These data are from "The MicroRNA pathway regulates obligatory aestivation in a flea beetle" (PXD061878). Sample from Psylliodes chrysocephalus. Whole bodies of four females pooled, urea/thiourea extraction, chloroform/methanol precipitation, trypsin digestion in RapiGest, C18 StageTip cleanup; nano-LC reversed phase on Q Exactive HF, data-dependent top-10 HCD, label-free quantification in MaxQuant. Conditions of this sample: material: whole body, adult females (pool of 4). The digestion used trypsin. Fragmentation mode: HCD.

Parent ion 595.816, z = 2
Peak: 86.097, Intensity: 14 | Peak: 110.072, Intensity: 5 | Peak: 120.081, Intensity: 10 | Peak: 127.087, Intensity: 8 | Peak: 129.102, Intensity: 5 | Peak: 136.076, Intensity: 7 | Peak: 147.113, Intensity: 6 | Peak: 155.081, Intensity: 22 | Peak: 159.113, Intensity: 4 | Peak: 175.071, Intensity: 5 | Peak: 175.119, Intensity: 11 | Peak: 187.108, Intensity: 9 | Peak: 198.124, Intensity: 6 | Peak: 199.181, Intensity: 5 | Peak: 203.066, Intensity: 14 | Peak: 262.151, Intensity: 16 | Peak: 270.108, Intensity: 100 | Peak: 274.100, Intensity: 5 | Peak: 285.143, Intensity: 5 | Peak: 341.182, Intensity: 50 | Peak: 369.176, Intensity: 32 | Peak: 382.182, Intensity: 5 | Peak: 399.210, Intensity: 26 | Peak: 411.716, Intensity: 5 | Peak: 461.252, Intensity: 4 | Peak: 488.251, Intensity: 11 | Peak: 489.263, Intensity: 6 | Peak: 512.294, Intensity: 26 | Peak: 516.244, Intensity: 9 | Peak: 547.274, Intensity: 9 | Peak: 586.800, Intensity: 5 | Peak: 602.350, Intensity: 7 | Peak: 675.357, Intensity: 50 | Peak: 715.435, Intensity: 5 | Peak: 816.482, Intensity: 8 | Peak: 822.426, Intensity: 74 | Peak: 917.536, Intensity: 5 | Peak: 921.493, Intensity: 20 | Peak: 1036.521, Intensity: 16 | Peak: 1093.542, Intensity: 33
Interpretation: SDATTLLNEVK
Probability correct: 90%
Mods: none
Matched intensity: 12%
Bonds covered: 7 of 10
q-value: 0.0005
From protein: Laminin subunit gamma-1 (PSYICH_LOCUS1094, A0A9P0G280)
Residues: 1262-1272
Stretches of unproven order: S1-D2, N8-V10
Matched peaks: 86.097 is imm(L/I), 203.066 is b2+, 816.482 is y7+, 602.350 is y5+, 489.263 is y4+, 147.113 is y1+, 129.102 is y1-H2O+, 274.100 is b3+, 715.435 is y6+, 175.071 is a2+, 917.536 is y8+